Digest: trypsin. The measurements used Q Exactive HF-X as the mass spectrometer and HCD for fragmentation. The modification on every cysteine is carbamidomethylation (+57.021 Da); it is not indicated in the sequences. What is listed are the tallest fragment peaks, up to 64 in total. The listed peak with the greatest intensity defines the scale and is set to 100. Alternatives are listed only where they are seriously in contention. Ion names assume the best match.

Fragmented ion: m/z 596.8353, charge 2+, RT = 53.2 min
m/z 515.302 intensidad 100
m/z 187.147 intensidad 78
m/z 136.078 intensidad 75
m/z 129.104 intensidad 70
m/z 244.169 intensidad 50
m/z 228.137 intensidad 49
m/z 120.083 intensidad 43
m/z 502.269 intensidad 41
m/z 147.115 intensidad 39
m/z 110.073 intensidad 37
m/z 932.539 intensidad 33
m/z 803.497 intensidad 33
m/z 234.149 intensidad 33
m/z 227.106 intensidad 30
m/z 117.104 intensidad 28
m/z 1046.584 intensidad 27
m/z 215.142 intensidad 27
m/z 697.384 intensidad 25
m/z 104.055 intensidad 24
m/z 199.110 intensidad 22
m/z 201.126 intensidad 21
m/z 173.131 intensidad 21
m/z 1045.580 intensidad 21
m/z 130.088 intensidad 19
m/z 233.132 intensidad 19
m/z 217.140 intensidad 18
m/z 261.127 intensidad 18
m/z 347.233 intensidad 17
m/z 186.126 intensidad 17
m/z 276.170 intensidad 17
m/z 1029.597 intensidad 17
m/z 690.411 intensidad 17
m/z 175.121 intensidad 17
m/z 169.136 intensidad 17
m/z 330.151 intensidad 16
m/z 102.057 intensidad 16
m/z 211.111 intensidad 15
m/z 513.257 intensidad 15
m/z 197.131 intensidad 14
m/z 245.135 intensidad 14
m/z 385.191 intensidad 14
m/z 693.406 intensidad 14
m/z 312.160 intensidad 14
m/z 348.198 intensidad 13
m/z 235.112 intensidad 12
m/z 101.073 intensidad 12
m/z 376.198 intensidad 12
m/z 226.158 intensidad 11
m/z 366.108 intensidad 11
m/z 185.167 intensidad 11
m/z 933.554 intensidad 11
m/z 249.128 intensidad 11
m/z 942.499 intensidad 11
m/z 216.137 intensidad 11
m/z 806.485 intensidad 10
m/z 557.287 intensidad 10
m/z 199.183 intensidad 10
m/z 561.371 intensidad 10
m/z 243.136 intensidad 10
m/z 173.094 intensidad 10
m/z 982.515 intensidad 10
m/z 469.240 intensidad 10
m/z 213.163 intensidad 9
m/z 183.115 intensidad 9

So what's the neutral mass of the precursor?
First m/z − 1.00728, then × 2: 1191.656 Da.

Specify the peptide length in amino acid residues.
Number of residues: 10.

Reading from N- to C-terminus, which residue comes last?
The residue is lysine (K).

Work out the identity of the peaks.
y1 +K at 147.115; y2 +S at 234.149; y3 +L at 347.233; y5 +TI at 561.371; y6 +E at 690.411; y7 +L at 803.497; y8 +E at 932.539; y9 +P at 1029.597; y9^2 at 515.302; b2 +YP at 261.127; y1-H2O at 129.104; y1-NH3 at 130.088; y2-H2O at 216.137; a2 at 233.132; Imm-E at 102.057; Imm-Y at 136.078

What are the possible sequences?
YPELETILSK
Confidence: 0.99
Lower-ranked matches: none